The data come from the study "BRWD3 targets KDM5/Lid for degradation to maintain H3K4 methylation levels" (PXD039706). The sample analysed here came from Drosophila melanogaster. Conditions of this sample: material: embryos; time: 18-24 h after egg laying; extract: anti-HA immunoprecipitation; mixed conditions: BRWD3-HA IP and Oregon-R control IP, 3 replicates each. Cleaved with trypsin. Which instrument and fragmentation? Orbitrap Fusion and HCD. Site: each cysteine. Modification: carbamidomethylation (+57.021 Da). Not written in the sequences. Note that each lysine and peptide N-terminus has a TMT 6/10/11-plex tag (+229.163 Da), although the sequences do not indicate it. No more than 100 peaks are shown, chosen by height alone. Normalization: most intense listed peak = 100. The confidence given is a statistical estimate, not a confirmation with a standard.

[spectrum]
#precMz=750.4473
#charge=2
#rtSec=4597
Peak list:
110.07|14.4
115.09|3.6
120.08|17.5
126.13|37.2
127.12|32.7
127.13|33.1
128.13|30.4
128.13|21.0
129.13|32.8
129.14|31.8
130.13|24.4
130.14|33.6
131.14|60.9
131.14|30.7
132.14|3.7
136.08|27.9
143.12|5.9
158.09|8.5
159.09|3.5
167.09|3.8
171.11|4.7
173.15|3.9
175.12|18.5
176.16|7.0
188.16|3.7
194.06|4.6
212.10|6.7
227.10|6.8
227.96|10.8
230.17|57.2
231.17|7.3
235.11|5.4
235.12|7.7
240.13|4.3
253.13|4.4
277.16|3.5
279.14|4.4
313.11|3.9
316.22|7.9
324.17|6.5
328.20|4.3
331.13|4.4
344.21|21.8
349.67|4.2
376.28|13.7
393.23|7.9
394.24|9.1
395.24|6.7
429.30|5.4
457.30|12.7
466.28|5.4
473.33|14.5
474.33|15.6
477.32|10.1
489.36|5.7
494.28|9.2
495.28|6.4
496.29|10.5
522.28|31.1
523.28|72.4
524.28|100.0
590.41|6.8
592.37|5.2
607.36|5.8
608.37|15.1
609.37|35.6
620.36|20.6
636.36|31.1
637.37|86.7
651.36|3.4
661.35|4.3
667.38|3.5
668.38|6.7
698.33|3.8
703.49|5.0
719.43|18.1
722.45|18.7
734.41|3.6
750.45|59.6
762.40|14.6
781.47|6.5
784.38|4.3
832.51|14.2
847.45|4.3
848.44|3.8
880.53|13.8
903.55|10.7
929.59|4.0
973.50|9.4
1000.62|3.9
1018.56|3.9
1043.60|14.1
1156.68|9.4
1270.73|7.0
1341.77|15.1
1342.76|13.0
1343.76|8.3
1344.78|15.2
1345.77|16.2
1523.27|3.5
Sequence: NLYVIAVH[+15.9949]GIR (fair, 75%)
Precursor neutral mass: 1498.880 Da
Identified fragments: immonium H 110.07, reporter 126.13, reporter 127.12, reporter 127.13, reporter 128.13, reporter 128.13, reporter 129.13, reporter 129.14, reporter 130.13, reporter 130.14, reporter 131.14, reporter 131.14, reporter iso1 132.14, immonium Y 136.08, y1-NH3 158.09, y1 175.12, whole tag 230.17, whole tag iso1 231.17, a1 316.22, int AVH[+15.9949] 324.17, y3-NH3 328.20, b1 344.21, a2 429.30, b2 457.30, a3 592.37, b3 620.36, y6-NH3 651.36, y6 668.38, b4 719.43, precursor++ 750.45, y7 781.47, b5 832.51, y8 880.53, b6 903.55, y9 1043.60, y10 1156.68